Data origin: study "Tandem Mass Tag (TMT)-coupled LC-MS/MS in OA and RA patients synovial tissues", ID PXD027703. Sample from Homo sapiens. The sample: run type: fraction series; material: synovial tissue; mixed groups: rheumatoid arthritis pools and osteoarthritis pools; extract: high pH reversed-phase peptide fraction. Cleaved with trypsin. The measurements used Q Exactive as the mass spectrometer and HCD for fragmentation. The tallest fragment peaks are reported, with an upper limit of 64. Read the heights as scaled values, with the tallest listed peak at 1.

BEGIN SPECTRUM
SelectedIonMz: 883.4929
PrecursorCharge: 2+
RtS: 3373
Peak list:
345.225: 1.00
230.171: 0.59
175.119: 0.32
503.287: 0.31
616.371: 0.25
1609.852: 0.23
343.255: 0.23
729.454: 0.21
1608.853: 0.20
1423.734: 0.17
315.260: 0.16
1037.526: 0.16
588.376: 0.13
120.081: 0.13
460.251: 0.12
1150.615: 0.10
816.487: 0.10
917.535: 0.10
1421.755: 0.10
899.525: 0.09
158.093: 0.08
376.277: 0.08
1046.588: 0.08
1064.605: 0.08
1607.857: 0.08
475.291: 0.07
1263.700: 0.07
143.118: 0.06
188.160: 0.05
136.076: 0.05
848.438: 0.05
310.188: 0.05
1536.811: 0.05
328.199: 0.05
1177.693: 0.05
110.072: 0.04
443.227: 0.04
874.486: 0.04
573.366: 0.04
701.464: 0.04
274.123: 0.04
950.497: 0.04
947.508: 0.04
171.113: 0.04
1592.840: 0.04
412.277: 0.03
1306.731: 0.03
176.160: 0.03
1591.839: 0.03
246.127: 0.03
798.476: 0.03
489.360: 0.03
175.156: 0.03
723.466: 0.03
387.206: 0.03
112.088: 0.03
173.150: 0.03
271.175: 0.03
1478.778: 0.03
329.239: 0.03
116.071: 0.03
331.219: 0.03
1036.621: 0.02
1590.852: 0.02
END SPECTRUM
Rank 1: (tmt)-LC(cam)LISTFLEDGIR
Chance of being right: 0.99
Modifications: a TMT 6/10/11-plex tag on the N-terminus and carbamidomethylation on C2; Chemical formula: C76[13C]4H133N18[15N]O23S; Calculated monoisotopic mass: 1764.9647 Da; Cleavages seen: 12 of 12; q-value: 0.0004; Stretches of unproven order: none
Matched peaks: 345.225 y3; 230.171 tag ion; 175.119 y1; 503.287 b2; 616.371 b3; 343.255 b1; 729.454 b4; 1423.734 y12; 315.260 a1; 1037.526 y9; 588.376 a3; 120.081 F immonium; 460.251 y4; 1150.615 y10; 816.487 b5; 917.535 b6; 1421.755 b10; 899.525 b6-18; 158.093 y1-17; 1046.588 b7-18; 1064.605 b7; 475.291 a2; 1263.700 y11; 143.118 internal-GI-28; 328.199 y3-17; 1177.693 b8; 443.227 y4-17; 874.486 precursor-18^2; 701.464 a4; 274.123 internal-C(cam)L; 950.497 y8; 171.113 internal-GI; 1306.731 b9; 246.127 internal-C(cam)L-28; 798.476 b5-18; 387.206 internal-C(cam)LI; 112.088 R-17 immonium; 271.175 y2-17; 1478.778 b11